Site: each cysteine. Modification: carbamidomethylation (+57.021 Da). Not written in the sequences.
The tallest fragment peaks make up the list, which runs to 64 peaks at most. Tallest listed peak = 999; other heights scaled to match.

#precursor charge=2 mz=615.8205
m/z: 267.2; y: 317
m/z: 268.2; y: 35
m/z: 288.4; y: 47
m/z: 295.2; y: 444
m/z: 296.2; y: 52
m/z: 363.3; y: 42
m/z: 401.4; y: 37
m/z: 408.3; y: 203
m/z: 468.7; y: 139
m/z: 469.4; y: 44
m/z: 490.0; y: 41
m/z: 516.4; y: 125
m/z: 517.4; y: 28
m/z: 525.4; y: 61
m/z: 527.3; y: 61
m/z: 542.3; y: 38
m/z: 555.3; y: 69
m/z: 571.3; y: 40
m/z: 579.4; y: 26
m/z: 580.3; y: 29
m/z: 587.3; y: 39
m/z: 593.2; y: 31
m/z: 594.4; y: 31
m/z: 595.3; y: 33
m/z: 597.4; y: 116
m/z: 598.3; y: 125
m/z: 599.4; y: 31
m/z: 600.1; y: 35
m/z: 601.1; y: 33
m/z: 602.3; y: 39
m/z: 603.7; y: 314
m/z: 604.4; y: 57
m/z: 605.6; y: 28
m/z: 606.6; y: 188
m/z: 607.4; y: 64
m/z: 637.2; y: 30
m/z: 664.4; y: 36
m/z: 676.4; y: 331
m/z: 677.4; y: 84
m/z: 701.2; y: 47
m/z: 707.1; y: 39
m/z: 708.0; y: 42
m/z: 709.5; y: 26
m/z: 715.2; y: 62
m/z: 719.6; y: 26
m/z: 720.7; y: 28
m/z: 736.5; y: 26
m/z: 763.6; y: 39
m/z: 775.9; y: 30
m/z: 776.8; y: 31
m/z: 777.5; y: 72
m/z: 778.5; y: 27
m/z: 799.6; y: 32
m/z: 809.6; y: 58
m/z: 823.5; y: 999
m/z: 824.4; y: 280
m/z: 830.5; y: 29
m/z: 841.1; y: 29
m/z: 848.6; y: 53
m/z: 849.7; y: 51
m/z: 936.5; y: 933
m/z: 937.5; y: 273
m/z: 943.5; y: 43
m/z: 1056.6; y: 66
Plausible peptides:
#1 FFIFCDILR | almost certain
Monoisotopic mass: 1229.6267 Da; Precursor mass error: -0.2 ppm; Share of listed intensity explained: 68%; Cleavages seen: 7 of 8; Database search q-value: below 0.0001; Observed mass: 1229.626 Da
Identified fragments: 823.5 y6 | 936.5 y7 | 295.2 b2 | 676.4 y5 | 267.2 a2 | 824.4 y6 13C | 937.5 y7 13C | 408.3 b3 | 606.6 prec-H2O^2 | 468.7 y7^2 | 516.4 y4 | 677.4 y5 13C | 555.3 b4 | 1056.6 b8 | 527.3 a4 | 288.4 y2 | 943.5 b7 | 401.4 y3 | 830.5 b6 | 517.4 y4 13C

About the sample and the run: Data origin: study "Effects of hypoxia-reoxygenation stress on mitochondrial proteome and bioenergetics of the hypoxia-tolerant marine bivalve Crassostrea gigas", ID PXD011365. The sample under study is from Magallana gigas. Experimental condition: material: gill mitochondria; extract: phosphoprotein-enriched mitochondrial proteins. Peptides were produced with trypsin as the protease. Expect fragment mass errors of up to 0.5 m/z.